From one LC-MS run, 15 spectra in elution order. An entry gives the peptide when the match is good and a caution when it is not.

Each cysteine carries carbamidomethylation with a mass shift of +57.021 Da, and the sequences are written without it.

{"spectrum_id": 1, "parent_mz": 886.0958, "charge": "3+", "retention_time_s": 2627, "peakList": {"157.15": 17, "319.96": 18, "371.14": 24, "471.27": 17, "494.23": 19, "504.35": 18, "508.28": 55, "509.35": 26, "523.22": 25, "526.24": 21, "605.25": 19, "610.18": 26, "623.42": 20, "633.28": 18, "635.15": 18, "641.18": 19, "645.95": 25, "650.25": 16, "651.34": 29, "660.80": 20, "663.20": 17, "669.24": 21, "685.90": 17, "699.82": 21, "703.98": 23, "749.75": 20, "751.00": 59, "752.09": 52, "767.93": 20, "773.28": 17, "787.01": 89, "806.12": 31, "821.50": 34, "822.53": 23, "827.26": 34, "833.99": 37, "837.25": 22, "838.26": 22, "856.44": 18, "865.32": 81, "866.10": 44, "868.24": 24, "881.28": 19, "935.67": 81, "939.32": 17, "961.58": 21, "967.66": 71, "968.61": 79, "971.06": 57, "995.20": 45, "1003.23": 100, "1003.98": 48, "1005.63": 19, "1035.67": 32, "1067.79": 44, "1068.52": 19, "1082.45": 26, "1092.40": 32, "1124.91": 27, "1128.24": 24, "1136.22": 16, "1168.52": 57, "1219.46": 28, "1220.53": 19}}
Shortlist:
- GVYSNEAGM[+15.9949]GTAPIAHSTATVDHPVR at M+2 (prob. 0.98)
Identified fragments:
b2+ or y1-H2O+	157.15
b3+	319.96
y3+	371.14
y4+	508.28
y5-H2O+	605.25
y11++	610.18
y5+	623.42
y12++	645.95
b6+	650.25
y20+++	669.24
y14++	751.00
b16++	787.01
y16++	837.25
y17-H2O++	856.44
y17++	865.32
b18++	881.28
y18++	939.32
y19++	967.66
y9+	995.20
y20++	1003.23
y21++	1067.79
y10+	1082.45
y22++	1124.91
y23++	1168.52
y11+	1219.46
y11+ iso1	1220.53

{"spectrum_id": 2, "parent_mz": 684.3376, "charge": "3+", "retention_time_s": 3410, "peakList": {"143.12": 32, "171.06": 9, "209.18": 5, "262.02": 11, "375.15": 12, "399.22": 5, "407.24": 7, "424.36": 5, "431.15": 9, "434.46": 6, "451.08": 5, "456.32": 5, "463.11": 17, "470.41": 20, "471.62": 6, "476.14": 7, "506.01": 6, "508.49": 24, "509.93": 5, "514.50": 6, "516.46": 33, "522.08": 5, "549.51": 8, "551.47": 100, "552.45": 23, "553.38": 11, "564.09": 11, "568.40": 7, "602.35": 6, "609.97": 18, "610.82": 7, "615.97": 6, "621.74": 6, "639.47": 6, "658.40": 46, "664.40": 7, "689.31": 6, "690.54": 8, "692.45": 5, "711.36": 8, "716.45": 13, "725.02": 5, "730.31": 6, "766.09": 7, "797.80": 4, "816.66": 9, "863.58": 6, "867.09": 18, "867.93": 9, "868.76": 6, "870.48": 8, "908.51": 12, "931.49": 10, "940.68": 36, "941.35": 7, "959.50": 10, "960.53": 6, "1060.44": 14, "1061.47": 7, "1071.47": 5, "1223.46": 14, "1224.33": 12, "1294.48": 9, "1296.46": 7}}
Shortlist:
- GLM[+15.9949]TTVHAYTNDQNILDK at M+1 (prob. 0.99)
Identified fragments:
a2+	143.12
b2+	171.06
y2+	262.02
y3+	375.15
y5+	602.35
y12++	716.45
b13++	725.02
y6+	730.31
y13++	766.09
y14++	816.66
y15++	867.09
y16-H2O++	931.49
y16++	940.68
y8-H2O+	941.35
y8+	959.50
y8+ iso1	960.53
y9+	1060.44
y9+ iso1	1061.47
y10+	1223.46
y10+ iso1	1224.33
y11+	1294.48

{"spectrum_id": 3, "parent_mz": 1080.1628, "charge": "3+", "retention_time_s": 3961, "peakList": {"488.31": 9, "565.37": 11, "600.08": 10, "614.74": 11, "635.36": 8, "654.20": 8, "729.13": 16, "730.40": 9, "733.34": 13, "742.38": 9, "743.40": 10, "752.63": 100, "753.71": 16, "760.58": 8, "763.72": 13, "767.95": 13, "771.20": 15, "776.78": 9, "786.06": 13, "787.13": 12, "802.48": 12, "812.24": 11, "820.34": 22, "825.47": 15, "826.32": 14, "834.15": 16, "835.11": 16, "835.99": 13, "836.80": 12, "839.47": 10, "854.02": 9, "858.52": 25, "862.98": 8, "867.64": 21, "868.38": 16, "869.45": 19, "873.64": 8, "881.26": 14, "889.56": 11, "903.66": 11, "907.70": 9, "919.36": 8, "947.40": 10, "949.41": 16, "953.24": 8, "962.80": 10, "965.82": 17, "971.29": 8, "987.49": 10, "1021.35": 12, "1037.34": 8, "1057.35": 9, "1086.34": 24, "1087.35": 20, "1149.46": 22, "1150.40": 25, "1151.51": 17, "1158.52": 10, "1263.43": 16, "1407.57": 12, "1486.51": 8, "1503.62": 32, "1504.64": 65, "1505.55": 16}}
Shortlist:
- GQHGGQIM[+15.9949]STN[+0.9840]SIENYPGSIAEESGESLTAR at M+1 (prob. 0.30)
- GQHGGQIM[+15.9949]STNSIENYPGSIAEESGESLTAR at M+2 (prob. 0.25)
- GQHGGQIM[+15.9949]STNSIEN[+0.9840]YPGSIAEESGESLTAR at M+1 (prob. 0.20)
- none of these (prob. 0.25)
The extra dalton could be deamidation or an isotope peak.
Identified fragments for the leading candidate:
y7+	733.34
y15++	752.63
y8+	820.34
y16++	834.15
y9+	949.41
y11+	1149.46
y15+	1503.62

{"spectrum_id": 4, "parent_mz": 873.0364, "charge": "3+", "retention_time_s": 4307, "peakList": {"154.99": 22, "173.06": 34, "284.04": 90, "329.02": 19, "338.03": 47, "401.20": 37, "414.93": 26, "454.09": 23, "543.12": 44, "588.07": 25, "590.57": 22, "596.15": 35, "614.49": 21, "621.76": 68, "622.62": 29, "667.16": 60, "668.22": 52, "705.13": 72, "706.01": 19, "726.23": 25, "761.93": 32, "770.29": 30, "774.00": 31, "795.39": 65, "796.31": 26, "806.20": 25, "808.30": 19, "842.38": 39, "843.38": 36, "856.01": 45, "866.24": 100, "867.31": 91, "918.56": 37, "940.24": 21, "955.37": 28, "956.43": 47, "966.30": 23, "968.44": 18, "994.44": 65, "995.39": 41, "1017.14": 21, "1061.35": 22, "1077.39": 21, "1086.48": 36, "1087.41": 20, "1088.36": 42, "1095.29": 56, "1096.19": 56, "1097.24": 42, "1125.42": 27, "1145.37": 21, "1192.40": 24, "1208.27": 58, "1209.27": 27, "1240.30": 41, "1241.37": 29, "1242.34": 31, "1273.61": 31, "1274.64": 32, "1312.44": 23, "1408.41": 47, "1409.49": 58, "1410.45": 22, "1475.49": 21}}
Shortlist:
- LGTEM[+15.9949]EECEIPADMQAQAEEYR at M+1 (prob. 0.98)
Identified fragments:
y2+	338.03
b4+	401.20
y4+	596.15
y5+	667.16
y12++	705.13
y6+	795.39
y6+ iso1	796.31
b7+	806.20
y7+	866.24
b8+	966.30
y8+	994.44
y8+ iso1	995.39
b9-H2O+	1077.39
b9+	1095.29
y9+	1125.42
b10+	1208.27
b10+ iso1	1209.27
y10+	1240.30
y10+ iso1	1241.37
y12+	1408.41

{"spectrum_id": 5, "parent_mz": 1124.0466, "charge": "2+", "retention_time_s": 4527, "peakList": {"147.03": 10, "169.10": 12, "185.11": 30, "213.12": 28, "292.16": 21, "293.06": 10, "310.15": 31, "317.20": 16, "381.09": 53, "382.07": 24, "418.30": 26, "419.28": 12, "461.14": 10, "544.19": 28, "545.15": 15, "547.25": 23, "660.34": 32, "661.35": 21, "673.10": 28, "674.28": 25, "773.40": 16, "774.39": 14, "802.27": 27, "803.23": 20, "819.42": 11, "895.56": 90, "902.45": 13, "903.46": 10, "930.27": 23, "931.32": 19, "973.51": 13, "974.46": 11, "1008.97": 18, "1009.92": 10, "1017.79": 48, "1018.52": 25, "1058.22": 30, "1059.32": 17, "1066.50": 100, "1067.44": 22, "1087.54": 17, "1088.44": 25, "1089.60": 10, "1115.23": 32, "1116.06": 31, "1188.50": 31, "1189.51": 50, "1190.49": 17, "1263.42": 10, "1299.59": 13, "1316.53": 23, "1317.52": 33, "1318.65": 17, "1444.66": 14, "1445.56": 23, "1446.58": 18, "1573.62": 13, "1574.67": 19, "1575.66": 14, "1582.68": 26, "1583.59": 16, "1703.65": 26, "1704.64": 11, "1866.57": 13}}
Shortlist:
- DPPAYEEQQTNAEILETGIK at M+1 (prob. 0.95)
Identified fragments:
y1+	147.03
a2+	185.11
b2+	213.12
b3-H2O+	292.16
b3+	310.15
y3+	317.20
b4+	381.09
y4+	418.30
b5+	544.19
y5+	547.25
y6+	660.34
b6+	673.10
y7+	773.40
b7+	802.27
y8+	902.45
b8+	930.27
y9+	973.51
y18++	1017.79
b9+	1058.22
b9+ iso1	1059.32
y19++	1066.50
y10+	1087.54
y11+	1188.50
y12-NH3+	1299.59
y12+	1316.53
y13+	1444.66
a13+	1445.56
y14+	1573.62

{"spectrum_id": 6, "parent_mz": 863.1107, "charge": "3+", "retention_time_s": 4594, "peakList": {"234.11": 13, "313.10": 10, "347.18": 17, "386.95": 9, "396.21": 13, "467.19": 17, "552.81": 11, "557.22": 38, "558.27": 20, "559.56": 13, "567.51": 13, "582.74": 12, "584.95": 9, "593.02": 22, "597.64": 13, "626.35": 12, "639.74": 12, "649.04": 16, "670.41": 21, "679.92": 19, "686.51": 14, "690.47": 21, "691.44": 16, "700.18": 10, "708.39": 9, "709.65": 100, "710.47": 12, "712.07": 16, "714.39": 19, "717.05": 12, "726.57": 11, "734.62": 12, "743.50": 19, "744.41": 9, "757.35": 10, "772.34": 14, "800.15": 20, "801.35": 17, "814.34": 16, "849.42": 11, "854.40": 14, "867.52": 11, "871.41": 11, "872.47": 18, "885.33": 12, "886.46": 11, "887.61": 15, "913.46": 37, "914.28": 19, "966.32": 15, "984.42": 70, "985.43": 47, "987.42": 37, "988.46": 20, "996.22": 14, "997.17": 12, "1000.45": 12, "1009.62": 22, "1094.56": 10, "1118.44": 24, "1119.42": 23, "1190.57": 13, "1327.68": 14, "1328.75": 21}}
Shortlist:
- YIGHEEAIAPSGATAMDTTLPIISK at M+1 (prob. 0.99)
Identified fragments:
y2+	234.11
y3+	347.18
y5+	557.22
b11++	584.95
b13++	649.04
y6+	670.41
b14-H2O++	690.47
y14++	709.65
a7+	772.34
b7+ or b16++	800.15
y8-H2O+	854.40
y8+	872.47
b8+	913.46
b8+ iso1	914.28
b9-H2O+	966.32
b9+	984.42
b9+ iso1	985.43
y9+	987.42
y9+ iso1	988.46
y10+	1118.44

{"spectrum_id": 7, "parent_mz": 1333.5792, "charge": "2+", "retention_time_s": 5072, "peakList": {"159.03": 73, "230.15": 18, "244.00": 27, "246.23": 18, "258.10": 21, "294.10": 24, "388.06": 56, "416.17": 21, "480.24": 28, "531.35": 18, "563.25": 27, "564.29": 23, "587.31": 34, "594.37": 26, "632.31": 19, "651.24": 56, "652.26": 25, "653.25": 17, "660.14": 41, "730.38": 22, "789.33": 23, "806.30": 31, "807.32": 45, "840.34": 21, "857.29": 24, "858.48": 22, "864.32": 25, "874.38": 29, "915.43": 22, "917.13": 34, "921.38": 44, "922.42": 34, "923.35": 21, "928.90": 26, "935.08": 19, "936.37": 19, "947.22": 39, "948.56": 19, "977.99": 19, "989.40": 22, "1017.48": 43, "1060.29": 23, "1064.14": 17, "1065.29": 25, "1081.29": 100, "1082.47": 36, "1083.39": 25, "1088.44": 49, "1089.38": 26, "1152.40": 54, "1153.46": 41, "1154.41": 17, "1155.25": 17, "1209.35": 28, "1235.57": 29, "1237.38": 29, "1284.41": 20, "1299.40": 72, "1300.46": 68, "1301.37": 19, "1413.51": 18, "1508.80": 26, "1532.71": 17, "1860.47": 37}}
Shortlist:
- ASAWFNEGTECIFACGGGVGNSVM[+15.9949]K at M+1 (prob. 0.99)
Identified fragments:
b3+	230.15
y2+	294.10
b4+	416.17
y4+	480.24
b5+	563.25
y5+	594.37
y6+	651.24
y6+ iso1	652.26
b6-NH3+	660.14
y8-H2O+ or b7-NH3+	789.33
b7+	806.30
y8+	807.32
y9+	864.32
y10+	921.38
a9+	936.37
b9-NH3+	947.22
y11+	1081.29
y11+ iso1	1082.47
y12+	1152.40
y12+ iso1	1153.46
y13+	1299.40
y13+ iso1	1300.46

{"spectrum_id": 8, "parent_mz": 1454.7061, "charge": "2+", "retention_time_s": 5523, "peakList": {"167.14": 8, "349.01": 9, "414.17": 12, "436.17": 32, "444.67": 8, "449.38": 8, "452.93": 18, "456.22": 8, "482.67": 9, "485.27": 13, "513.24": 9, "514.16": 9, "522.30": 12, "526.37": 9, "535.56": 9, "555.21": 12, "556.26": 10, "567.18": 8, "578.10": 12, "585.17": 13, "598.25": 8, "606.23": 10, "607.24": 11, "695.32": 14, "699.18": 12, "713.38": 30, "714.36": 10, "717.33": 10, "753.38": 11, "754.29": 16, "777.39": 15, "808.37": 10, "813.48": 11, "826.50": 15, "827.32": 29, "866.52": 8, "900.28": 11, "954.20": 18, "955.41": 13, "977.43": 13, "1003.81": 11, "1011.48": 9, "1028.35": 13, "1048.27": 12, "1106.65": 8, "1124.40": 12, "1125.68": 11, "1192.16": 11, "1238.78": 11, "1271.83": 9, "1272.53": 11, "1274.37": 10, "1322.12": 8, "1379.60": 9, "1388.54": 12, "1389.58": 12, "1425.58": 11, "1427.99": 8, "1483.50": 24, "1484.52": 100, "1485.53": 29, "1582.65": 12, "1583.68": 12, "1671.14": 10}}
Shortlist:
- AGPSTAVEIQGLNSVPDAGDQFFAVSSDK at M+1 (prob. 0.98)
Identified fragments:
y3+	349.01
b5+	414.17
y4+	436.17
b6+	485.27
y6+	606.23
b8-H2O+	695.32
b8+	713.38
b8+ iso1	714.36
y7+	753.38
b9-H2O+	808.37
b9+ or y16-H2O++	826.50
y8+	900.28
b10+	954.20
y19++	977.43
b11+	1011.48
y9+	1028.35
b12-H2O+	1106.65
b12+	1124.40
b13+ or y24-H2O++	1238.78
y14+	1483.50
y15+	1582.65
y15+ iso1	1583.68

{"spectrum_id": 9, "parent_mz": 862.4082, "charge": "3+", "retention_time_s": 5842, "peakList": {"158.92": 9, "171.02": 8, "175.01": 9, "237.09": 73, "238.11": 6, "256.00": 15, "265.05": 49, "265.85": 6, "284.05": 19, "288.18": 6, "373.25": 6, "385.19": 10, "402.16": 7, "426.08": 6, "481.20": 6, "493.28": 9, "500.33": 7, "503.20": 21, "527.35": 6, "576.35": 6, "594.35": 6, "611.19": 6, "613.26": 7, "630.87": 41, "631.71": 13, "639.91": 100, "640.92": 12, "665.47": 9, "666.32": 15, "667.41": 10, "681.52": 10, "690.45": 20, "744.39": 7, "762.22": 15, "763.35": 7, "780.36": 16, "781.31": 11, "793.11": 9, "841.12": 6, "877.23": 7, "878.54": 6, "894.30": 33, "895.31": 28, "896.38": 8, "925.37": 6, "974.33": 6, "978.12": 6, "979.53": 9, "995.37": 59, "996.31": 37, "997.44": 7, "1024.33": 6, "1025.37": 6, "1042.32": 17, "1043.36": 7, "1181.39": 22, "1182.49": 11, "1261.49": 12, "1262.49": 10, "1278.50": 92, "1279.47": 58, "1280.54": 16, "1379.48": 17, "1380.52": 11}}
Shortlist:
- TYIDTSVDFYTPWTNNYTNLR at M+1 (prob. 0.99)
Identified fragments:
immonium W	158.92
y1+	175.01
a2+	237.09
b2+	265.05
y2+	288.18
y3-NH3+	385.19
y3+	402.16
y4+	503.20
y10-H2O++	630.87
y10++	639.91
y5+	666.32
y11++	690.45
b7-H2O+ or y6-H2O+	762.22
y6+ or b7+	780.36
y7+	894.30
y8+	995.37
y8+ iso1	996.31
b9-H2O+	1024.33
b9+	1042.32
b9+ iso1	1043.36
y9+	1181.39
y9+ iso1	1182.49
y10-NH3+	1261.49
y10-NH3+ iso1	1262.49
y10+	1278.50
y10+ iso1	1279.47
y11+	1379.48
y11+ iso1	1380.52

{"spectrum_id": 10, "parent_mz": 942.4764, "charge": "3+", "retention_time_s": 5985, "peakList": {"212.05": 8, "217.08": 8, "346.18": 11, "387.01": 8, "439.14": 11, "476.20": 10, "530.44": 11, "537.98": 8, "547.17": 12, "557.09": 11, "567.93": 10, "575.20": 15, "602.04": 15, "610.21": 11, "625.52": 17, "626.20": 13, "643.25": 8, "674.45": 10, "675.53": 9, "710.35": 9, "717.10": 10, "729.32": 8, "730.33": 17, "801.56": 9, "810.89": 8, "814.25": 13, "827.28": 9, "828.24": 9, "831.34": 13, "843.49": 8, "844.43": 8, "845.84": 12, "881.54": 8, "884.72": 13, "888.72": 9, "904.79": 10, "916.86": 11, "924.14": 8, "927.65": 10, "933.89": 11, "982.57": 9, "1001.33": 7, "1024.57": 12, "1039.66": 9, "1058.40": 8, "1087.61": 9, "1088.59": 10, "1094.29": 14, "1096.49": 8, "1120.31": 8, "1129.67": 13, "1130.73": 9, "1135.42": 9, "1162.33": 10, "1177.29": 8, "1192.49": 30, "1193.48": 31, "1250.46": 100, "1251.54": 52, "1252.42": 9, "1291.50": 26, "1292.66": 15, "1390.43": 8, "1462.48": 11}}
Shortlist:
- QAIESVINGSIEM[+15.9949]SVPGGPVLSGFYEK at M+1 (prob. 0.90)
Identified fragments:
y3+	439.14
b6-H2O+	610.21
y5-NH3+ or y12++	626.20
y5+	643.25
b14-H2O++	729.32
y6+	730.33
y7+	843.49
b20-H2O++ or b10-NH3+	982.57
y10+	1096.49
b23++	1120.31
y23++	1192.49
b24++	1193.48
y12+	1250.46
y12+ iso1	1251.54

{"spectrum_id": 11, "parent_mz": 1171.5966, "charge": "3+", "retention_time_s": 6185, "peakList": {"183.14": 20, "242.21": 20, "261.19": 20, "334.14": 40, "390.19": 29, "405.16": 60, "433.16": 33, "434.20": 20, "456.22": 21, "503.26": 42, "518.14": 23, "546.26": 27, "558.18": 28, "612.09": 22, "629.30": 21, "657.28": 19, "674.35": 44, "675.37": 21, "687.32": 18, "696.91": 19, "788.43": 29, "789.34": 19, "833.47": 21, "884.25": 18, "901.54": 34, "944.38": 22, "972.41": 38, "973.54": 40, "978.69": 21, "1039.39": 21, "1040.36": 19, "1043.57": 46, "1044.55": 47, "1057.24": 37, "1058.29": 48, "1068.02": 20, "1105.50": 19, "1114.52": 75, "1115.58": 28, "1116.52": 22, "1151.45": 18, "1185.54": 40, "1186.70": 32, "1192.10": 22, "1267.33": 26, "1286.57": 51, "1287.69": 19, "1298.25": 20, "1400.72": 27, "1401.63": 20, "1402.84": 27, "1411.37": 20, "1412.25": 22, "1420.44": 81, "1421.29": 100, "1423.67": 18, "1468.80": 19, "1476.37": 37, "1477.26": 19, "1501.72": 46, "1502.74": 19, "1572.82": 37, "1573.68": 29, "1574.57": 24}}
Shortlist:
- FADVLQPGN[+0.9840]HGTTYGGNPIATNTAAAALTAIIENK (prob. 0.40)
- FADVLQPGNHGTTYGGN[+0.9840]PIATNTAAAALTAIIENK (prob. 0.25)
- FADVLQPGNHGTTYGGNPIATN[+0.9840]TAAAALTAIIENK (prob. 0.15)
- FADVLQ[+0.9840]PGNHGTTYGGNPIATNTAAAALTAIIENK (prob. 0.05)
- none of these (prob. 0.15)
The fragments leave the site open.
Identified fragments for the leading candidate:
y2+	261.19
b3+	334.14
y3+	390.19
a4+	405.16
b4+	433.16
y4+	503.26
b5+	546.26
b6-NH3+	657.28
b6+	674.35
b6+ iso1	675.37
y6+	687.32
y7+	788.43
y7+ iso1	789.34
y8+	901.54
y9+	972.41
y10+	1043.57
b21++	1057.24
b22-NH3++ or b22-H2O++	1105.50
y11+	1114.52
y11+ iso1	1115.58
y12+	1185.54
y12+ iso1	1186.70
y13+	1286.57
y13+ iso1	1287.69
y14+	1400.72
y14+ iso1	1401.63
y29-H2O++	1411.37
y29++	1420.44
y15+	1501.72
y16+	1572.82
y16+ iso1	1573.68

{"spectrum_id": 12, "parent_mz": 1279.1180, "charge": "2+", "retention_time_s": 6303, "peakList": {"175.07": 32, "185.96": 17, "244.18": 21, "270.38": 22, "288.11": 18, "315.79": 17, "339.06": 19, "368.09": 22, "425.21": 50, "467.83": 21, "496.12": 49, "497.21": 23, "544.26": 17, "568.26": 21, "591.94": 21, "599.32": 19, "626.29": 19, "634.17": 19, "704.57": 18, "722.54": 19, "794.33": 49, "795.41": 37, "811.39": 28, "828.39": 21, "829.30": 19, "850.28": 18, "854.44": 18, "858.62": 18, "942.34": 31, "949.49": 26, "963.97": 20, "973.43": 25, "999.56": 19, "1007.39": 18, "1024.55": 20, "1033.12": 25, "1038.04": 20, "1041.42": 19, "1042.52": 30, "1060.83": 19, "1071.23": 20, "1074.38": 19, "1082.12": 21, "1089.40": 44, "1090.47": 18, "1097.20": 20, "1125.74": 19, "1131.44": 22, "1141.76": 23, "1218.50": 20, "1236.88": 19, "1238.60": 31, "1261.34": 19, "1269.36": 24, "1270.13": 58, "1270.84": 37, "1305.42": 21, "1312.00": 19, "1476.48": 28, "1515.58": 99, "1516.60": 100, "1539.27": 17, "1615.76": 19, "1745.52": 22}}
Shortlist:
- QGGAQAINAMVPLSEMFGYSTDLR at M+1 (prob. 0.90)
Identified fragments:
y1+	175.07
b2+	185.96
y2+	288.11
b5-NH3+	425.21
b6-NH3+	496.12
b7+	626.29
b9-NH3+	794.33
y7+ or b9+	811.39
b10+	942.34
b11-NH3+	1024.55
b11+	1041.42
y9+	1089.40
y9+ iso1	1090.47
y10+	1218.50
prec-H2O++	1269.36
y11+	1305.42
y13+	1515.58
y13+ iso1	1516.60
y15+ or b17+	1745.52

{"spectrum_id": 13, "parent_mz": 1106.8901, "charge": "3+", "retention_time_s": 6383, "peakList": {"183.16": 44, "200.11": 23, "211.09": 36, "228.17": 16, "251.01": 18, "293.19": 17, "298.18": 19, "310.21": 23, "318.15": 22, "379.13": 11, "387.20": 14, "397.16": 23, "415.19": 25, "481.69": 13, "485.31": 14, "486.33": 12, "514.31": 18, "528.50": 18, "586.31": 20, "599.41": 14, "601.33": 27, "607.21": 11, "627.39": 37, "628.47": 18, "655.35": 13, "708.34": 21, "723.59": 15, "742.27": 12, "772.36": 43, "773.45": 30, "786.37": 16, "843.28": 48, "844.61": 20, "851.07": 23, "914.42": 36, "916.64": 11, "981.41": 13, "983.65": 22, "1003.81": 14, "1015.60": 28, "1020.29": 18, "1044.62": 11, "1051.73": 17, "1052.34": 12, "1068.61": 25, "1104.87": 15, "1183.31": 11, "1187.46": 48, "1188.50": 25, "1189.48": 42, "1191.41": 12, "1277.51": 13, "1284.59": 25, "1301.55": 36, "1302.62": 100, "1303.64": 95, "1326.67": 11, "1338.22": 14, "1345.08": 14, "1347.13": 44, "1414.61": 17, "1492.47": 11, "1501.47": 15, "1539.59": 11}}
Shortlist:
- GFIPIVSPIGSDGQGNSYNIN[+0.9840]GDTAAGELAAALK (prob. 0.60)
- GFIPIVSPIGSDGQGN[+0.9840]SYNINGDTAAGELAAALK (prob. 0.10)
- GFIPIVSPIGSDGQGNSYN[+0.9840]INGDTAAGELAAALK (prob. 0.05)
- none of these (prob. 0.25)
The fragments leave the site open.
Identified fragments for the leading candidate:
b3+	318.15
a4+ or y8++	387.20
b4-H2O+	397.16
b4+	415.19
y6+	586.31
b6+	627.39
b6+ iso1	628.47
y15++	708.34
y8+	772.36
y9+	843.28
y10+	914.42
b10+	981.41
y11+	1015.60
b11+ or y22++	1068.61
y13+	1187.46
y13+ iso1	1188.50
y14-H2O+	1284.59
y14+	1302.62
y14+ iso1	1303.64
y28++	1347.13
b29-H2O++	1414.61
y31++	1501.47

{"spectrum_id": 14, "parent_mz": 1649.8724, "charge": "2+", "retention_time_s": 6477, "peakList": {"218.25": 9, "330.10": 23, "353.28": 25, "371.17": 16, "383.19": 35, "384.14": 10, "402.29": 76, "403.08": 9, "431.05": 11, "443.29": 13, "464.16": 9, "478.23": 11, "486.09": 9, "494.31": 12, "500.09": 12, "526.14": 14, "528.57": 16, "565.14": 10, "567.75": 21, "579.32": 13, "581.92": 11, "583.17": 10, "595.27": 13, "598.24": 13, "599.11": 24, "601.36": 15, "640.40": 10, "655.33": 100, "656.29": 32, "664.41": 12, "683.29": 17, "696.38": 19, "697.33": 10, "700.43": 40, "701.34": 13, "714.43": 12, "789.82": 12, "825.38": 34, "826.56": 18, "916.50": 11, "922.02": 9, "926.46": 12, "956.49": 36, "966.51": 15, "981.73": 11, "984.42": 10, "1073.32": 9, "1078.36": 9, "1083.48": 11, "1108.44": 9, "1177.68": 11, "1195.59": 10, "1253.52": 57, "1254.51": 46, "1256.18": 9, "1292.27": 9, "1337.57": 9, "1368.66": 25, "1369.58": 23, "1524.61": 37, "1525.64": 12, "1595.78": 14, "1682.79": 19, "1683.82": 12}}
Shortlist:
- AEELGVTPLATIVSYASAGVDPSIMGIGPVPASK at M+1 (prob. 0.99)
Identified fragments:
b3+	330.10
y4+	402.29
b4+	443.29
b5+	500.09
y6+	598.24
b6+	599.11
y7+	655.33
y7+ iso1	656.29
b7+	700.43
b7+ iso1	701.34
y9+	825.38
y9+ iso1	826.56
y10+	956.49
y23++	1108.44
b12-H2O+	1177.68
b12+	1195.59
y13+	1253.52
y13+ iso1	1254.51
y14+	1368.66
y14+ iso1	1369.58
y16+	1524.61
y16+ iso1	1525.64
y17+	1595.78
y18+	1682.79
y18+ iso1	1683.82

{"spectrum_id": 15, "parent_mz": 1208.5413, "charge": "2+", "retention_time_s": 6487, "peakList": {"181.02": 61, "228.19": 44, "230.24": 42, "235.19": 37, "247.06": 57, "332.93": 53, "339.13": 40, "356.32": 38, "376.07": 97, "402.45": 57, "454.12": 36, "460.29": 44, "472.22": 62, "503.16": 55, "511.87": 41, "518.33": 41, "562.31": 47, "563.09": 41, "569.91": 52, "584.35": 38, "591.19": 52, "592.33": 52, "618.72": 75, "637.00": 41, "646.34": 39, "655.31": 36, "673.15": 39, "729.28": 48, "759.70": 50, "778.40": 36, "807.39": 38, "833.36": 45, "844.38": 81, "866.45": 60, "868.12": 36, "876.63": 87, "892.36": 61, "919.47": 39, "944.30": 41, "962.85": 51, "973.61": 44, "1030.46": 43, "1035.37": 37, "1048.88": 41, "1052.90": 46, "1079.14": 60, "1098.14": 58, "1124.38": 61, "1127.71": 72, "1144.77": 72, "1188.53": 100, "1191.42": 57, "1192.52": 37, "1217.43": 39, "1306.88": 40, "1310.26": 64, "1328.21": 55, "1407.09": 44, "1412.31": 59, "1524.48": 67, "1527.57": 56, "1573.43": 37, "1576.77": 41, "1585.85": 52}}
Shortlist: unassigned

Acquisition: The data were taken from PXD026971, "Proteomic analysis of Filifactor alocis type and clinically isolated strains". Sampled organism(s): Filifactor alocis. The study compares the whole proteomes of a Filifactor alocis reference strain and nine clinical oral isolates by label-free quantification, in triplicate cultures per strain. Strains carrying the RTX toxin gene ftxA are compared with strains lacking it. The sample: material: cells; medium: fastidious anaerobe agar; time: 3 days; extract: tryptic digest (PreOmics iST). The proteins were cleaved with trypsin. Recorded with HCD fragmentation (instrument: Orbitrap Fusion). Expect fragment mass errors of up to 0.5 m/z.